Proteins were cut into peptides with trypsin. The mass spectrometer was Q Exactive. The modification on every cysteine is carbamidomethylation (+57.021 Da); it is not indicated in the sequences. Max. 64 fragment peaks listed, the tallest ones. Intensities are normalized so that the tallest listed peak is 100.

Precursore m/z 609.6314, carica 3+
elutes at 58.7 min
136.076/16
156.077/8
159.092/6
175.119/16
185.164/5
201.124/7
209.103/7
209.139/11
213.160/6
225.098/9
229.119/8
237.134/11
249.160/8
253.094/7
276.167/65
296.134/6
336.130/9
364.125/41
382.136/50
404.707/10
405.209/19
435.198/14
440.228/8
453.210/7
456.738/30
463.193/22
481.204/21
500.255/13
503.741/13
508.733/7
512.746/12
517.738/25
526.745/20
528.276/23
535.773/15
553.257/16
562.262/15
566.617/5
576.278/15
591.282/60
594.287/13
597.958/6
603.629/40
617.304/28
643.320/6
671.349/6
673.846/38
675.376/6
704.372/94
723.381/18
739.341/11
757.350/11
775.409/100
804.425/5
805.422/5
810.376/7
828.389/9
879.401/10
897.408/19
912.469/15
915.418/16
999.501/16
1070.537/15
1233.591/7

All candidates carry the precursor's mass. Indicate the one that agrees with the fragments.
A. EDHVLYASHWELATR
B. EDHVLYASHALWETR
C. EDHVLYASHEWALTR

Candidate B, EDHVLYASHALWETR.

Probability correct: 99%
Peak annotations: 136.08 = imm Y, 159.09 = imm W, 175.12 = y1, 185.16 = int(VL-28), 209.10 = int(HA), 209.14 = int(HV-28), 213.16 = int(VL), 225.10 = int(SH), 237.13 = int(HV), 253.09 = int(DH), 276.17 = y2, 296.13 = int(ASH), 364.13 = b3-18, 382.14 = b3, 405.21 = y3, 453.21 = a4, 456.74 = y7^2+, 463.19 = b4-18, 481.20 = b4, 500.26 = y8^2+, 517.74 = b9-18^2+, 526.75 = b9^2+, 528.28 = y13^3+, 535.77 = y9^2+, 553.26 = b10-18^2+, 562.26 = b10^2+, 566.62 = y14^3+, 576.28 = b5-18, 591.28 = y4, 594.29 = b5, 603.63 = precursor-18^3+, 617.30 = y10^2+, 673.85 = y11^2+, 704.37 = y5, 723.38 = y12^2+, 739.34 = b6-18, 757.35 = b6, 775.41 = y6, 810.38 = b7-18, 828.39 = b7, 897.41 = b8-18, 912.47 = y7, 915.42 = b8, 999.50 = y8, 1070.54 = y9, 1233.59 = y10